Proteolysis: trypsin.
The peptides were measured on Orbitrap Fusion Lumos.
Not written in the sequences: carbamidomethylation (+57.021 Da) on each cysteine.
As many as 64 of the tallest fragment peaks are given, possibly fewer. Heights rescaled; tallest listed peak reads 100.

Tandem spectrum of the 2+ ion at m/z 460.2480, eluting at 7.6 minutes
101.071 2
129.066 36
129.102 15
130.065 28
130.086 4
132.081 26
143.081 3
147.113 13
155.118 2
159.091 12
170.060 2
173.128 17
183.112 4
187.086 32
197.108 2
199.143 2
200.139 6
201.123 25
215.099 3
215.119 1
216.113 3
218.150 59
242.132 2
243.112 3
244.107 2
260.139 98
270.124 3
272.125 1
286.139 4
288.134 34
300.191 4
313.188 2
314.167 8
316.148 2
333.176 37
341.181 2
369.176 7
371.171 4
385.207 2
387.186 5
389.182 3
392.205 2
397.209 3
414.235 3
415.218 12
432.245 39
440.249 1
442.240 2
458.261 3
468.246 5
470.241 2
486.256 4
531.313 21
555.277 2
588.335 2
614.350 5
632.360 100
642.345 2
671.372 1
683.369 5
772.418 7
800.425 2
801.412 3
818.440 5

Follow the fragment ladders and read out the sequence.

The neutral mass calculated from the precursor m/z 460.2480 and charge 2+ is 918.481 Da.

y series, reading in from the C-terminus, initial value water plus a proton (19.018):
y1 147.113: +128.095 = K
y2 218.150: +71.037 = A
y3 333.176: +115.026 = D
y4 432.245: +99.069 = V
y5 531.313: +99.068 = V
y6 632.360: +101.047 = T
y7 818.440: +186.080 = W
From the final y ion to the full peptide (MH+): 101.05 = T

b ladder from the N-terminus, baseline proton = 1.007:
b2 288.134: +287.127 = a gap (could be M + R, or T + W, in either order)
b3 389.182: +101.048 = T

Match: TWTVVDAK, calculated mass 918.481 Da.

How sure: near certain
What each peak is: 129.102 y1-H2O+; 130.086 y1-NH3+; 147.113 y1+; 159.091 immonium W; 199.143 int(VV); 200.139 y2-H2O+; 201.123 y2-NH3+; 218.150 y2+; 260.139 a2+; 270.124 b2-H2O+; 286.139 int(VDA); 288.134 b2+; 300.191 int(TVV); 316.148 y3-NH3+; 333.176 y3+; 371.171 b3-H2O+; 385.207 int(VVDA); 389.182 b3+; 414.235 y4-H2O+; 415.218 y4-NH3+; 432.245 y4+; 470.241 b4-H2O+; 531.313 y5+; 614.350 y6-H2O+; 632.360 y6+; 800.425 y7-H2O+; 801.412 y7-NH3+; 818.440 y7+